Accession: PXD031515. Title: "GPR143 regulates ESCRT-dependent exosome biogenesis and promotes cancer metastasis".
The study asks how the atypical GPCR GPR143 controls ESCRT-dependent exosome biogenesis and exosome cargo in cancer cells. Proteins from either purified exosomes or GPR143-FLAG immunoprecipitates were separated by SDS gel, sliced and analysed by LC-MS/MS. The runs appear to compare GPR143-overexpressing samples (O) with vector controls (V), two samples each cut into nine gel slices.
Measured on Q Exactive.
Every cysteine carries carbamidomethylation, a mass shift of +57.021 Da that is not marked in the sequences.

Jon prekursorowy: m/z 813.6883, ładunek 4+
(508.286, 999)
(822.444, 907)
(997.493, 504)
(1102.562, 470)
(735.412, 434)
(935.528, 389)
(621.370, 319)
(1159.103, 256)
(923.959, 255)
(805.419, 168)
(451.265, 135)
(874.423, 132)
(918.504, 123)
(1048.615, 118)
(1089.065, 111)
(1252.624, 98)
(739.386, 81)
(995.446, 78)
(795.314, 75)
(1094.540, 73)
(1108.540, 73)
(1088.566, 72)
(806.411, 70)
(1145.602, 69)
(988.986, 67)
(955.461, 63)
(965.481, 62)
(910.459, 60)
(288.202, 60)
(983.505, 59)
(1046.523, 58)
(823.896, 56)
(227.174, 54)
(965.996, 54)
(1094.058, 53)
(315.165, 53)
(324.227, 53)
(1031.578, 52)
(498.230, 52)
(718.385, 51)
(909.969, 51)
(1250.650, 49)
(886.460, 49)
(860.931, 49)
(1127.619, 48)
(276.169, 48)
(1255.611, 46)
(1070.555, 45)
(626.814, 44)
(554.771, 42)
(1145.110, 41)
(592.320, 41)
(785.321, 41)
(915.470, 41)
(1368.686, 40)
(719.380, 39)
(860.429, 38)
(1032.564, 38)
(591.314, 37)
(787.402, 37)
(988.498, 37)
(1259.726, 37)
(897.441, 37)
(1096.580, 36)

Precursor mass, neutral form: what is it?
First m/z − 1.00728, then × 4: 3250.724 Da.

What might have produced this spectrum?
SLFKDQM(ox)ELFLQNHVFPLLLSNLGYLR
Assignment confidence: high, 99%

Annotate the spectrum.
{"508.286": "y(4)", "822.444": "y(7)", "997.493": "b(16)²⁺", "1102.562": "b(18)²⁺", "735.412": "y(6)", "935.528": "y(8)", "621.370": "y(5)", "1159.103": "b(19)²⁺", "923.959": "b(15)²⁺", "805.419": "y(7)-NH3", "451.265": "y(3)", "874.423": "b(14)²⁺", "918.504": "y(8)-NH3", "1048.615": "y(9)", "995.446": "b(8)", "1108.540": "b(9)", "806.411": "y(7)-NH3+i", "988.986": "b(16)-NH3²⁺", "288.202": "y(2)", "227.174": "internal LL", "1094.058": "b(18)-NH3²⁺", "315.165": "internal LSN", "324.227": "internal PLL", "1031.578": "y(9)-NH3", "498.230": "b(8)²⁺", "718.385": "y(6)-NH3", "1250.650": "b(21)-NH3²⁺", "276.169": "internal FK", "1255.611": "b(10)", "554.771": "b(9)²⁺", "1368.686": "b(11)", "719.380": "y(6)-NH3+i", "1032.564": "y(9)-NH3+i", "591.314": "b(5)", "988.498": "b(16)-H2O²⁺"}

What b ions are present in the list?
b5, b8, b9, b10, b11, b14, b15, b16, b18 and b19.

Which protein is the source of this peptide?
Importin-8 (IPO8, O15397), residues 448 to 474.

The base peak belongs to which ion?
m/z 508.286 is due to y(4), that is, the last 4 residues (GYLR), charge 1+.

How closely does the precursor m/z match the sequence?
m/z (calc) = 813.6876; error = +0.9 ppm.